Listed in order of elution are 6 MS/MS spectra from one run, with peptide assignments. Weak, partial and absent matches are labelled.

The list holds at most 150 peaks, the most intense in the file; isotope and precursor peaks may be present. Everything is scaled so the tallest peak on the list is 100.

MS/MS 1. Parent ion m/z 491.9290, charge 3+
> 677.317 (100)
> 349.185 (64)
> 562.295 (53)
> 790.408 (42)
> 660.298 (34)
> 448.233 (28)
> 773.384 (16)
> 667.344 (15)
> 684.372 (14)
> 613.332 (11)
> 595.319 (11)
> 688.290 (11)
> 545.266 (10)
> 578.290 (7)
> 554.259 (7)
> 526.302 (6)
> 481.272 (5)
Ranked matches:
- IGQLNSAIDNVSSR, probable
Intensity explained: 87%
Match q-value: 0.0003
Ions assigned:
349.185  y3
562.295  y5
677.317  y6
790.408  y7
526.302  b5
613.332  b6
684.372  b7
545.266  y5-17
660.298  y6-17
773.384  y7-17
595.319  b6-18
667.344  b7-17

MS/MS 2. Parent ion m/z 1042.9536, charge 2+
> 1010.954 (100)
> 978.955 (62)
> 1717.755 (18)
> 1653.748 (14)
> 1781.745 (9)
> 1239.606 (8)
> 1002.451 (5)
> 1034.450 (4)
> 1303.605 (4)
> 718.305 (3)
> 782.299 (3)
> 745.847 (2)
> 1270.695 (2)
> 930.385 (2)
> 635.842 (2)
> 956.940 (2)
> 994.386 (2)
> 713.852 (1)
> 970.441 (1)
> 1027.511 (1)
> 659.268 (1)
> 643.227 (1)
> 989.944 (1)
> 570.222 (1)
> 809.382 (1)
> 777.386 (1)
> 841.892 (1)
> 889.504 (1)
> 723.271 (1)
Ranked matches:
- (-17.03)-QYETM(+15.99)AVLRPDM(+15.99)SEDER, possible
Ions assigned:
782.299  y6
994.386  y8
723.271  b6
1303.605  b11
1781.745  b15
718.305  y6-64
930.385  y8-64
659.268  b6-64
1239.606  b11-64
1010.954  parent-64^2
1034.450  parent-17^2

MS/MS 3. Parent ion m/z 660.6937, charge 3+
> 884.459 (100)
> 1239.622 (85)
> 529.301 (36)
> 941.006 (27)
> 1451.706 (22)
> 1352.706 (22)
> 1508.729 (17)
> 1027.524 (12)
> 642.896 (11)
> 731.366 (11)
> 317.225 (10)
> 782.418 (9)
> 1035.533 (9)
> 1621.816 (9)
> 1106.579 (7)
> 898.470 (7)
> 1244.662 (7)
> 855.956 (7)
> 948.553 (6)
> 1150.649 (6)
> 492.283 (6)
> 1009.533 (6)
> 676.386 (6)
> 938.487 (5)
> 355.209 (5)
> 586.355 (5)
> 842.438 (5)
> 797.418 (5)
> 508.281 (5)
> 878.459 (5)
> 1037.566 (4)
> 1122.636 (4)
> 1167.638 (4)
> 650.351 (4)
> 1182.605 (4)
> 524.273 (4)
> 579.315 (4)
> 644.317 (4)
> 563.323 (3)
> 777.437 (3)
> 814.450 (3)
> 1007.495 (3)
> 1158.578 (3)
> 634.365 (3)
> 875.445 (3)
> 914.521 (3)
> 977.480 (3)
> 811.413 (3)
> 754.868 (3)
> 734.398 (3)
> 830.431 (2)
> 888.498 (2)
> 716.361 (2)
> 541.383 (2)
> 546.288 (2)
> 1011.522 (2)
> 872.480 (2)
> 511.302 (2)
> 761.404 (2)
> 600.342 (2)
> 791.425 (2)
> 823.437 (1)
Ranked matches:
- VLGFYRPLGFVSDPDGIK, confident
Intensity explained: 38%
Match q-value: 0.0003
Ions assigned:
317.225  y3
529.301  y5
731.366  y7
830.431  y8
1244.662  y12
782.418  y14^2
855.956  y15^2
884.459  y16^2
941.006  y17^2
1150.649  b10
823.437  b15-18^2

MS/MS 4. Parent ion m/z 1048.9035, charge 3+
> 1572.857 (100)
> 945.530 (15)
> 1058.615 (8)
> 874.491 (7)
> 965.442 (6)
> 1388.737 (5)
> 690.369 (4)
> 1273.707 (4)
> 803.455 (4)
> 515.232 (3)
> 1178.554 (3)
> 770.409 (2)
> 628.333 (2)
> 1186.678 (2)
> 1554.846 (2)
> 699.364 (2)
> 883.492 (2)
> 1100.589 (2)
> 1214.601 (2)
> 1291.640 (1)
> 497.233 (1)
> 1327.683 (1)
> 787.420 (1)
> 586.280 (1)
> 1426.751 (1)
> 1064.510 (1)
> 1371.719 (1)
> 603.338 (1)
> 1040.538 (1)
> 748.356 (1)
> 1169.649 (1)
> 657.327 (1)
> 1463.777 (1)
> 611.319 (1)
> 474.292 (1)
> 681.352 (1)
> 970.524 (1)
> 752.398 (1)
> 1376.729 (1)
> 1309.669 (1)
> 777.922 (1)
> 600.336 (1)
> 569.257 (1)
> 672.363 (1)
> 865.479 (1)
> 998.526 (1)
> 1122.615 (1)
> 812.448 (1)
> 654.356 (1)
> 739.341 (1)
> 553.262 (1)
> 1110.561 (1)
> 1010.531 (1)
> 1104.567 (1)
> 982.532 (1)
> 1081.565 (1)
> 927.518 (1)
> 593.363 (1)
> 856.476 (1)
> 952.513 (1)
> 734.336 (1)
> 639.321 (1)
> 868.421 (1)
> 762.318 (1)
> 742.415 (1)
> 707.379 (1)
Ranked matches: unidentified

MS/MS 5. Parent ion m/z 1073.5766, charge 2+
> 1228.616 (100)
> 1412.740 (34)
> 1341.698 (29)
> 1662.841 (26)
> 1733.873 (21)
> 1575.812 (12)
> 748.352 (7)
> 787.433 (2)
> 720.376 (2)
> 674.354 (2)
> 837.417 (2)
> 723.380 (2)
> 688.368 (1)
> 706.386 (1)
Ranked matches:
- VISIASYALPFFNSLQYGR, probable
Intensity explained: 94%
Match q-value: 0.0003
Ions assigned:
723.380  y6
837.417  y7
1228.616  y10
1341.698  y11
1412.740  y12
1575.812  y13
1662.841  y14
1733.873  y15
787.433  b8-18

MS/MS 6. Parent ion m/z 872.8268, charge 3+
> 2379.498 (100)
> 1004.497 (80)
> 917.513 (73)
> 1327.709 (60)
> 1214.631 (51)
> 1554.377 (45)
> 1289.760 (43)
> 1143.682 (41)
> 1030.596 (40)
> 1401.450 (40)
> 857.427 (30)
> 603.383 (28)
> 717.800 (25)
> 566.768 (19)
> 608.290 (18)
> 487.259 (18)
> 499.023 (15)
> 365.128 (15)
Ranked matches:
- ELEKEEVFPLLPPPLVVEANLLQ, possible
Ions assigned:
1289.760  y12
857.427  b7
1004.497  b8
1214.631  b10
1327.709  b11

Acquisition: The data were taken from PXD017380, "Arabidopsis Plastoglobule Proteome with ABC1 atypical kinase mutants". The sample under study is from Arabidopsis thaliana. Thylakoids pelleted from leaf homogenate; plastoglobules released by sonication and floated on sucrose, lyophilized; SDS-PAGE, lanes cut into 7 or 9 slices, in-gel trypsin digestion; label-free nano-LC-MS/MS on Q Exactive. Sample details: strain: Col-0; time: 2.5 weeks growth; medium: soil, 16 hour photoperiod. Protease for the digest: trypsin. These spectra were measured on Q Exactive.